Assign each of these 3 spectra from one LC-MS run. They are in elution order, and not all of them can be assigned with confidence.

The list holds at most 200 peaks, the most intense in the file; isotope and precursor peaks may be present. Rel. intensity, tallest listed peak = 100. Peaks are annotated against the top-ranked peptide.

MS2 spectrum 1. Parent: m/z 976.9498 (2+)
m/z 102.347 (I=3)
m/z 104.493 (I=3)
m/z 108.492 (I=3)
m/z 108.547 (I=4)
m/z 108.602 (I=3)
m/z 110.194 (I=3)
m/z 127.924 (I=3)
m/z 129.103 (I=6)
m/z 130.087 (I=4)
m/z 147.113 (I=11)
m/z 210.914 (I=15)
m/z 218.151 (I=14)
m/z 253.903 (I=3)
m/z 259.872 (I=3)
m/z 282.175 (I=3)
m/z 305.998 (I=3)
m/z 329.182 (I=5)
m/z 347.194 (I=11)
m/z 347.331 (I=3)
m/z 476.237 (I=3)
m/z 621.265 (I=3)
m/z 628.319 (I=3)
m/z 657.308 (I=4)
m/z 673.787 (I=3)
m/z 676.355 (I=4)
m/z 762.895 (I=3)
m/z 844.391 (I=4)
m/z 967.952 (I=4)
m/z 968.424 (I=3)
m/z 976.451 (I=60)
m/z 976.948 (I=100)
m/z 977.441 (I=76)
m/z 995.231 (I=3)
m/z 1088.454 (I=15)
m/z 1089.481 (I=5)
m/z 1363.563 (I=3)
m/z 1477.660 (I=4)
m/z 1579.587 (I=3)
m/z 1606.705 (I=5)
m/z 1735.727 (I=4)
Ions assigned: 129.103 (y(1)-H2O), 130.087 (y(1)-NH3), 147.113 (y(1)), 218.151 (y(2)), 329.182 (y(3)-H2O), 347.194 (y(3)), 476.237 (y(4)), 628.319 (b(6)), 676.355 (y(6)), 844.391 (b(8)), 976.451 (prec++), 976.948 (prec++ isotope), 977.441 (prec++ 2nd isotope), 1088.454 (b(10))
Likeliest peptide: RASANQSEEDSTSLEEAK at M+1
Confidence: 99%
Calculated monoisotopic mass: 1950.8767 Da
Residues whose order the peaks leave open: R1-Q6, S7-E8, E9-D10, S11-T12, S13-L14

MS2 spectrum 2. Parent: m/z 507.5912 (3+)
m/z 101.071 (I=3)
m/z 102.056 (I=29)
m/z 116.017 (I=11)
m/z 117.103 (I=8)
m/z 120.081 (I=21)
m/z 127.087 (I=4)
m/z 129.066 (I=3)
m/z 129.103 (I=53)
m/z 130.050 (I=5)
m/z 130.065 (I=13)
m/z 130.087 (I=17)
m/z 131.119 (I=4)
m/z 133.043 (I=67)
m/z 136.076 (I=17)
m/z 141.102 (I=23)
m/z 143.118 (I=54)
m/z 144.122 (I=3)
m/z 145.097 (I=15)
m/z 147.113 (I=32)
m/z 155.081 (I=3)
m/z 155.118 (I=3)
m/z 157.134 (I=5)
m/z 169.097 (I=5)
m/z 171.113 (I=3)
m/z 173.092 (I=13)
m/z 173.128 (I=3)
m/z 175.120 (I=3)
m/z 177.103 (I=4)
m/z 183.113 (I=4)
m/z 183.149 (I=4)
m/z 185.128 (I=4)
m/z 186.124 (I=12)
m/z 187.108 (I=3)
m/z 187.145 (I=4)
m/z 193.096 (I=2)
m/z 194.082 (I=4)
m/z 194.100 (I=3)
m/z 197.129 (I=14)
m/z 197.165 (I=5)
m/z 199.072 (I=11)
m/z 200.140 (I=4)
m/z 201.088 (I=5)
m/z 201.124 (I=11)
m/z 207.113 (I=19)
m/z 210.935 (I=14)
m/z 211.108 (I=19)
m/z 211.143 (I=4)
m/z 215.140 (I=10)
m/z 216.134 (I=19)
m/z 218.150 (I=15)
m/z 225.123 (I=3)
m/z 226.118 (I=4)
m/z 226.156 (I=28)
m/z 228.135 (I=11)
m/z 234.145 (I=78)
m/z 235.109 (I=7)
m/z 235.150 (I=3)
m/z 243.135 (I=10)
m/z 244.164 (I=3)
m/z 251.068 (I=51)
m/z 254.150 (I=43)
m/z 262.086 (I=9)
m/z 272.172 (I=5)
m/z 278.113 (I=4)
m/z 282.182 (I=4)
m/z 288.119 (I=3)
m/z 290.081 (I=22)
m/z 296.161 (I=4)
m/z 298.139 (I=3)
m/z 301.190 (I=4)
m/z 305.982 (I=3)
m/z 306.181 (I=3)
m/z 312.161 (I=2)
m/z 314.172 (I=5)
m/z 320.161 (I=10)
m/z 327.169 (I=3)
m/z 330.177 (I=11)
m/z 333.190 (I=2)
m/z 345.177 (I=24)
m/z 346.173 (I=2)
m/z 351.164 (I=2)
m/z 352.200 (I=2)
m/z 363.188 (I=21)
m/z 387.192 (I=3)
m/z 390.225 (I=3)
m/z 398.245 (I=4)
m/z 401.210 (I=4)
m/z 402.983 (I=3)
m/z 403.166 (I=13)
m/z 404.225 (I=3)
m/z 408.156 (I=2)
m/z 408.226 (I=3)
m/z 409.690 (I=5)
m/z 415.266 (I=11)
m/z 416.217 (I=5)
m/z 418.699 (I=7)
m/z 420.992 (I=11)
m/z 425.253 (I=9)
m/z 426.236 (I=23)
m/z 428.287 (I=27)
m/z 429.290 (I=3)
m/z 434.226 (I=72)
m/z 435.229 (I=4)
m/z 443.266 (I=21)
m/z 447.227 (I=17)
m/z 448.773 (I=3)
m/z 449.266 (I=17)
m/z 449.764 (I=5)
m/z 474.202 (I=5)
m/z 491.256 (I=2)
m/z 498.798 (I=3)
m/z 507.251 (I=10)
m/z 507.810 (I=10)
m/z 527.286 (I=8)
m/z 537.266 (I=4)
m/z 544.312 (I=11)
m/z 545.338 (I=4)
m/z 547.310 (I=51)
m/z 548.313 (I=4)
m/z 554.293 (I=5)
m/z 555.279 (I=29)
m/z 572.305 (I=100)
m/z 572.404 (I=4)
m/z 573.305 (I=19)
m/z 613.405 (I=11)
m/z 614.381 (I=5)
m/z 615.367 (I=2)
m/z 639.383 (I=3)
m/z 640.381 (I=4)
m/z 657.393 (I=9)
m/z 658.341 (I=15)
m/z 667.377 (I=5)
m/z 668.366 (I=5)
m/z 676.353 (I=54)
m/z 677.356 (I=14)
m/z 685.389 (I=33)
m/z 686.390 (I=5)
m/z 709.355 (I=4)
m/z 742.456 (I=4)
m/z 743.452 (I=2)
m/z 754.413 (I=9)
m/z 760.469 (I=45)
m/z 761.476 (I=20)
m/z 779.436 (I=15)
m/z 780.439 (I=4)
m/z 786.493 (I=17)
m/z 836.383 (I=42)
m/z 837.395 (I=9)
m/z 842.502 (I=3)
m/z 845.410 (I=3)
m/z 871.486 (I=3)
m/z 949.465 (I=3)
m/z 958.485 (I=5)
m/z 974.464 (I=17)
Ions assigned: 102.056 (imm E), 129.103 (y(1)-H2O), 130.087 (y(1)-NH3), 133.043 (imm C(cam)), 147.113 (y(1)), 157.134 (internal IA-CO), 173.092 (y(3)-H2O++), 173.128 (internal SL-CO), 183.113 (internal SL-H2O), 185.128 (internal IA), 186.124 (b(1)), 201.088 (internal AE), 201.124 (internal SL), 215.140 (internal LE-CO), 216.134 (y(2)-H2O), 225.123 (internal LE-H2O), 226.118 (b(2)-NH3), 234.145 (y(2)), 235.150 (y(2) isotope), 243.135 (internal LE), 262.086 (internal C(cam)E-CO), 288.119 (internal AES), 290.081 (internal C(cam)E), 296.161 (internal EIA-H2O), 314.172 (internal EIA), 330.177 (b(3)), 345.177 (y(3)-H2O), 363.188 (y(3)), 403.166 (internal ELC(cam)), 409.690 (y(7)-H2O++), 415.266 (a(4)), 416.217 (y(4)-H2O), 418.699 (y(7)++), 425.253 (b(4)-H2O), 426.236 (b(4)-NH3), 434.226 (y(4)), 435.229 (y(4) isotope), 443.266 (b(4)), 474.202 (internal C(cam)EIA), 544.312 (a(5)), 547.310 (y(5)), 548.313 (y(5) isotope), 554.293 (b(5)-H2O), 555.279 (b(5)-NH3), 572.305 (b(5)), 573.305 (b(5) isotope), 657.393 (a(6)), 658.341 (y(6)-H2O), 667.377 (b(6)-H2O), 668.366 (b(6)-NH3), 676.353 (y(6)), 677.356 (y(6) isotope), 685.389 (b(6)), 686.390 (b(6) isotope), 836.383 (y(7)), 949.465 (y(8)), 974.464 (b(8))
Likeliest peptide: (cam)-KGSLELC(cam)EIAESK
Confidence: 60%
Other contenders: K(cam)GSLELC(cam)EIAESK (prob. 15%)
The site of the modification is ambiguous.

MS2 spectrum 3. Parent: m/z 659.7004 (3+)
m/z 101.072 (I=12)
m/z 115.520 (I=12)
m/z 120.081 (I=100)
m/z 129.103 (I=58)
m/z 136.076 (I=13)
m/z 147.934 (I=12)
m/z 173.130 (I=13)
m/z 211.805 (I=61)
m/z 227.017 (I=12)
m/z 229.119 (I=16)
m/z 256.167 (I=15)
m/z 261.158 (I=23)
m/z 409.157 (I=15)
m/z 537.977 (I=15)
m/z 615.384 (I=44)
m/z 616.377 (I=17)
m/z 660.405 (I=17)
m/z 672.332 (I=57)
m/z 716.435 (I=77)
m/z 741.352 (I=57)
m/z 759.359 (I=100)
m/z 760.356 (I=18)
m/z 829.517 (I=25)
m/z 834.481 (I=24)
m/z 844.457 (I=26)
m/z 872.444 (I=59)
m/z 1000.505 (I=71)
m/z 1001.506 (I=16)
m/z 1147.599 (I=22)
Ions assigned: 101.072 (imm Q), 120.081 (imm F), 129.103 (y(1)-H2O), 229.119 (internal LD), 261.158 (y(2)), 615.384 (y(6)), 672.332 (b(6)), 716.435 (y(7)), 741.352 (b(7)-H2O), 759.359 (b(7)), 760.356 (b(7) isotope), 829.517 (y(8)), 844.457 (a(8)), 872.444 (b(8)), 1000.505 (b(9)), 1001.506 (b(9) isotope), 1147.599 (b(10))
Likeliest peptide: RGETLDSIQFLTGLALNK at M+1
Confidence: 90%
Calculated monoisotopic mass: 1975.0738 Da
Residues whose order the peaks leave open: R1-D6, G13-L16, N17-K18

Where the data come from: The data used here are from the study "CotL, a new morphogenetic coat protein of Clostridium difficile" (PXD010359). The analysed material came from Clostridioides difficile 630. Conditions of this sample: strain: 630; material: spores; extract: total spore proteins, urea 8 M. Proteins were digested with trypsin. MS2 spectra: HCD, acquired on Q Exactive HF.